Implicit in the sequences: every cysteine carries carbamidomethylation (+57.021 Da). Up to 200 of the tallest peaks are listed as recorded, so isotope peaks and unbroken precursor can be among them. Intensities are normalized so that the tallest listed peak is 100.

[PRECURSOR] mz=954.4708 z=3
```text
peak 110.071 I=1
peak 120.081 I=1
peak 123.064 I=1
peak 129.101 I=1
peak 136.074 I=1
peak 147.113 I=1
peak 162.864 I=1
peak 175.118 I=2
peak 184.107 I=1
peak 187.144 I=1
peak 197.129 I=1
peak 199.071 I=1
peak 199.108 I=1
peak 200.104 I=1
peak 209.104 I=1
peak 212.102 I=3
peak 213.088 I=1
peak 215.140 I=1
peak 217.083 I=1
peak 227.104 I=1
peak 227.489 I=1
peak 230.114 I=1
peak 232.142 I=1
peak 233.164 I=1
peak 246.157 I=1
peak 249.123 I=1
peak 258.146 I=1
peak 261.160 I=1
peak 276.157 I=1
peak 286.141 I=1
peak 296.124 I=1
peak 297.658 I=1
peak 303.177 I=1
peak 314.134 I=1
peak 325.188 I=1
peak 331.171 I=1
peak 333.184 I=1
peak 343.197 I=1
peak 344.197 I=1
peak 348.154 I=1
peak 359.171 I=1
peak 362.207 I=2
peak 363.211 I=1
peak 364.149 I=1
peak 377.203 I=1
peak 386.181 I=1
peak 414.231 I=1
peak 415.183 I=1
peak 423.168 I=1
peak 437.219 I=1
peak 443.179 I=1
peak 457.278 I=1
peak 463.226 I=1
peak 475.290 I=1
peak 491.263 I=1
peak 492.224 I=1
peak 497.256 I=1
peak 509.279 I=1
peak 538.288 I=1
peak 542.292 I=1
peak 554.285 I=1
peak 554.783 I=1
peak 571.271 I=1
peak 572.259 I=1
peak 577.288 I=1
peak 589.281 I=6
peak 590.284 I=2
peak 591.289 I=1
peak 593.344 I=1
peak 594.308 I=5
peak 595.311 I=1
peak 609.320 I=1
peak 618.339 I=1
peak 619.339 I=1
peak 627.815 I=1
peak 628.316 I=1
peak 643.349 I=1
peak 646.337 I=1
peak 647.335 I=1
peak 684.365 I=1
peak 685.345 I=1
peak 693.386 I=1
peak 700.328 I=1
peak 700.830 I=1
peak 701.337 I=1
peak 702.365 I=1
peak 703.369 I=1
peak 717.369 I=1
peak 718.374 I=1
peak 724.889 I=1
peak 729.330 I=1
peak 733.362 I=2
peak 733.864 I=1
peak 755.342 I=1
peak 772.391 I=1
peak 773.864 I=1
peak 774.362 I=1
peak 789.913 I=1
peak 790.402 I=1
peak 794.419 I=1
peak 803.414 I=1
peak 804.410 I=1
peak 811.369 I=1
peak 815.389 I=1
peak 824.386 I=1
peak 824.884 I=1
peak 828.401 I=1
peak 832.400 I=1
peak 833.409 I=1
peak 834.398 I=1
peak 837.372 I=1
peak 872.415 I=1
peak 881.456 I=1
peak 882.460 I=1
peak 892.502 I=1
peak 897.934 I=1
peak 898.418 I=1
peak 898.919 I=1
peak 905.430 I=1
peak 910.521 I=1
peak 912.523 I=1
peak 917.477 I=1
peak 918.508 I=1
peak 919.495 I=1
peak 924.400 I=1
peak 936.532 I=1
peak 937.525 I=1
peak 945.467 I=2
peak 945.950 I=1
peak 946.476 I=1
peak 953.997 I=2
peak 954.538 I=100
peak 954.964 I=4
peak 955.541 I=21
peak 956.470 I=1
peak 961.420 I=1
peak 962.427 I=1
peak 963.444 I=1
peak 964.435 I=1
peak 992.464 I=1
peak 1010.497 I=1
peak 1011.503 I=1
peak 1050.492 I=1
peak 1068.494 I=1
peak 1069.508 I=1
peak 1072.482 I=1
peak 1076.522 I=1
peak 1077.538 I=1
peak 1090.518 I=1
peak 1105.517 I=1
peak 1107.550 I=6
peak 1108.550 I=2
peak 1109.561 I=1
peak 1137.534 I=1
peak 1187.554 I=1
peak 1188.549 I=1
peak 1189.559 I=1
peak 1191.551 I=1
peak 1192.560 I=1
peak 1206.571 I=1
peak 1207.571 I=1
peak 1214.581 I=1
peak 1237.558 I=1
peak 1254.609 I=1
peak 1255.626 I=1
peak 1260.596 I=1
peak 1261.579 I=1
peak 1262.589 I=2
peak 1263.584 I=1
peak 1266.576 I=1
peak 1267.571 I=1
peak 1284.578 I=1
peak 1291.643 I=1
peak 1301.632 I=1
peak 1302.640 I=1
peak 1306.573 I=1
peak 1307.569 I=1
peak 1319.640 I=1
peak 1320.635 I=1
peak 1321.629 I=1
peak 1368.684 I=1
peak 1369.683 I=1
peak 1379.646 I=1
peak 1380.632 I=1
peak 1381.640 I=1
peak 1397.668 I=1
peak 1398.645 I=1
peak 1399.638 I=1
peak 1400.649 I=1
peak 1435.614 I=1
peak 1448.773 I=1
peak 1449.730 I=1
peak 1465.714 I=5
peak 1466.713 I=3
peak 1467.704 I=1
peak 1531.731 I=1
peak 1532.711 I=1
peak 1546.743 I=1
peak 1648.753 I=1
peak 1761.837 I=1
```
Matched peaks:
mz,ion
175.118,y1 +R
232.142,y2 +G
303.177,y3 +A
497.256,y5 +GH
594.308,y6 +P
297.658,y6^2
693.386,y7 +V
794.419,y8 +T
881.456,y9 +S
684.365,y13^2
215.140,b2 +LT
343.197,b3 +Q
414.231,b4 +A
542.292,b5 +Q
643.349,b6 +T
790.402,b7 +F
905.430,b8 +D
1068.494,b9 +Y
1284.578,b11 +SE
1397.668,b12 +I
577.288,y6-NH3
618.339,y12-H2O^2
197.129,b2-H2O
325.188,b3-H2O
772.391,b7-H2O
1050.492,b9-H2O
1266.576,b11-H2O
1379.646,b12-H2O
1380.632,b12-NH3
1076.522,b19-NH3^2
187.144,a2
359.171,internal PNF
364.149,internal TFD
110.071,immonium H
120.081,immonium F
136.074,immonium Y
595.311,y6 iso1
882.460,y9 iso1
1267.571,b11-H2O iso1
1381.640,b12-NH3 iso1
Putative peptide: LTQAQTFDYSEIPNFPKSTVPGHAGR
P(correct): 90%
PTMs: none
Formula: C128H193N35O40
Calculated monoisotopic mass: 2860.4144 Da
Mass error: -8.3 ppm
Matched intensity: 10%
From protein: Purine nucleoside phosphorylase (A0AAA9TPI6)
Position in protein: 42-67
Observed mass: 2860.391 Da
Order taken from the database: L1-T2, S10-E11, N14-K17, G22-H23
Looks chimeric with: LFTFHADICTLPDTEK (2+, m/z 954.46): y1 147.113, b2 261.160, y2 276.157, b3 362.207, y3 377.203, y5 589.281, y6 702.365, b6 717.369, y7 803.414, b7 832.400, y8 963.444, y10 1191.551, y11 1262.589, b11 1319.640, y12 1399.638

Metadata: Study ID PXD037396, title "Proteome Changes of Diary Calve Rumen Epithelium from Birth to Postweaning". Source organism: Bos taurus. Recorded for this sample: strain: Holstein; material: rumen epithelium. Digestion of the proteins employed trypsin. Setup: Q Exactive HF, HCD.